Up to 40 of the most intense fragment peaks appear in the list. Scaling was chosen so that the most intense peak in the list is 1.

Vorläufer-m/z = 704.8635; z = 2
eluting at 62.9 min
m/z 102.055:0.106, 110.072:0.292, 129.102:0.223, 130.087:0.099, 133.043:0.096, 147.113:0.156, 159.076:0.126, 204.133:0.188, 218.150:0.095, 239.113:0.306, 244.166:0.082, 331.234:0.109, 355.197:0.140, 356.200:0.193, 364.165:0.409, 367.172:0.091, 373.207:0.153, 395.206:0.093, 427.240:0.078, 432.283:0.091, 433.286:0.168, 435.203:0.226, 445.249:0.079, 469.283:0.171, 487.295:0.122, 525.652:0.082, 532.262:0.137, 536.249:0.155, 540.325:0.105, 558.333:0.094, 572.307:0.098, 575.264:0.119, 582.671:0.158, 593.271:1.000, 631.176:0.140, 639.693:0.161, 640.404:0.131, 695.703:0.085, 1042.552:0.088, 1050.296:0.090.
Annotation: 147.113 y1, 572.307 y5, 1042.552 y10, 239.113 b2, 367.172 b3, 129.102 y1-H2O, 130.087 y1-NH3, 536.249 b5-NH3, 593.271 b6-NH3, 110.072 imm(H)
Likeliest peptide: THQSVGNLPDNVK
Confidence: strong, 90%
Chemical formula: C59H97N19O21; Calculated monoisotopic mass: 1407.7106 Da; Mass error: +1.3 ppm; Explained intensity: 38%; Cleavages seen: 4 of 12; Residues the ladder does not order: T1-H2, S4-L8, P9-V12

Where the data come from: The sample was obtained from Trichoplax sp. H2. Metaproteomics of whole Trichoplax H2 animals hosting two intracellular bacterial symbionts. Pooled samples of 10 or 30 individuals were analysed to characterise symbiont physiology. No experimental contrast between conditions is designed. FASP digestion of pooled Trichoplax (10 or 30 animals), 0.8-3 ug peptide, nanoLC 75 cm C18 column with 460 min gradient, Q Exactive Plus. Experimental condition: material: whole animals. Proteins were cut into peptides with trypsin. Precursor fragmentation: HCD.